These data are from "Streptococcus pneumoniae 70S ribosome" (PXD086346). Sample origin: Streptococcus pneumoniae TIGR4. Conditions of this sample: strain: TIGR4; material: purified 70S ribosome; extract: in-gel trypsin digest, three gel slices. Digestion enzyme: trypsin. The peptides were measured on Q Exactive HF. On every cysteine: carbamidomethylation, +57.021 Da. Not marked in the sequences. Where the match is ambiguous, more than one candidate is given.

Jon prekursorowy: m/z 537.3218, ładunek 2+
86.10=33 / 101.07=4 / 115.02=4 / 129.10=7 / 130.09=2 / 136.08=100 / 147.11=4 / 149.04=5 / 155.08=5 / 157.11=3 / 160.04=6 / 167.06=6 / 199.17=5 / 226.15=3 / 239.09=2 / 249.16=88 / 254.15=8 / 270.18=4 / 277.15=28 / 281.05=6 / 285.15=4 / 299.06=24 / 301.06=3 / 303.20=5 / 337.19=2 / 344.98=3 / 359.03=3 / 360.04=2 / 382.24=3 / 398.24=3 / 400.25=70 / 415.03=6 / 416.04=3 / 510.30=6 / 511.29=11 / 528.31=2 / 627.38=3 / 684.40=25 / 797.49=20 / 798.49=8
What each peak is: 147.11: y1 +K; 303.20: y3 +GV; 400.25: y4 +P; 528.31: y5 +Q; 627.38: y6 +V; 684.40: y7 +G; 797.49: y8 +L; 277.15: b2 +YL; 129.10: y1-H2O; 130.09: y1-NH3; 511.29: y5-NH3; 249.16: a2; 155.08: PG internal; 254.15: PGV internal; 270.18: LGV internal; 398.24: LGVQ internal; 86.10: imm. L/I; 101.07: imm. Q; 136.08: imm. Y
Possible peptides:
1. YLLGVQPGVK	0.70
2. YILGVQPGVK	0.30
Observed mass: 1072.629 Da